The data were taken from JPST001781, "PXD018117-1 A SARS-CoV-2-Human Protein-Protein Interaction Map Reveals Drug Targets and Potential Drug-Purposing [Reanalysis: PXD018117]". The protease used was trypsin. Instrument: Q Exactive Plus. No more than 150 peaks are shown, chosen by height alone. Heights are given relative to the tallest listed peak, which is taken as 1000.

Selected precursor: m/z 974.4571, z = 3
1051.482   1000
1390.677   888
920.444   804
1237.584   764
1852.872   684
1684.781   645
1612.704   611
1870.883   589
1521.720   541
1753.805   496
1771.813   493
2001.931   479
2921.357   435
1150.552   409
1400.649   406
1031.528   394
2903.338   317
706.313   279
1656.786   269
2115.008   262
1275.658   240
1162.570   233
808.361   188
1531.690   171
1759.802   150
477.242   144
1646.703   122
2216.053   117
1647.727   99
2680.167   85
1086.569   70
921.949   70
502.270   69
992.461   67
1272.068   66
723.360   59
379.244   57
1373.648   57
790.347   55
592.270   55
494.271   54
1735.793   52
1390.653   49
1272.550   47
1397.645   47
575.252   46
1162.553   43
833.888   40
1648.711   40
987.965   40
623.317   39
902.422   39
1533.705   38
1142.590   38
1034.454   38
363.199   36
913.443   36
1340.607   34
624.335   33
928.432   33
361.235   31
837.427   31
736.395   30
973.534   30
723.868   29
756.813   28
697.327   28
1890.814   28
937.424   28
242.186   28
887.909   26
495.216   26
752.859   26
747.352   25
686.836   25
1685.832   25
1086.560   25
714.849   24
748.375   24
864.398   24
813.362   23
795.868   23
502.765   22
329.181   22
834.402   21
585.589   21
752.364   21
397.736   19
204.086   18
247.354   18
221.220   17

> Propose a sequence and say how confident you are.
KLHDELTGHMLDMYSVMLTNDNTSR
Posterior probability: 99%
Other candidates: -

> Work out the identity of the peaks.
mz,ion
242.186,b2+
329.181,int LTN
361.235,b3-H2O+
363.199,y3+
379.244,b3+
477.242,y4+
494.271,b4+
495.216,int LHDE
592.270,y5+
623.317,b5+
686.836,b12-H2O++
706.313,y6+
736.395,b6+
752.364,b13-H2O++
752.859,b13-H2O++ isotope
833.888,b14-H2O++
920.444,y8+
992.461,b17-H2O++
1031.528,b9+
1034.454,y9-NH3+
1051.482,y9+
1150.552,y10+
1162.570,b10+
1237.584,y11+
1272.068,y22++
1275.658,b11+
1340.607,y23++
1373.648,b12-NH3+
1390.677,b12+
1400.649,y12+
1521.720,b13+
1531.690,y13+
1646.703,y14+
1656.786,a14+
1684.781,b14+
1753.805,b15-H2O+
1759.802,y15+
1771.813,b15+
1852.872,b16-H2O+
1870.883,b16+
2001.931,b17+
2115.008,b18+
2216.053,b19+
2680.167,y23+
2921.357,precursor+

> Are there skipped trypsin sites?
Yes; the enzyme missed 1, after K1.

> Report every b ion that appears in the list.
b2, b3, b4, b5, b6, b9, b10, b11, b12, b13, b14, b15, b16, b17, b18 and b19.

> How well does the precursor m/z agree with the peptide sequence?
m/z (calc) = 974.4579; error = -0.8 ppm.

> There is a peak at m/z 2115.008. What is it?
The ion at m/z 2115.008 is b18+, corresponding to the first 18 residues (KLHDELTGHMLDMYSVML), charge 1+.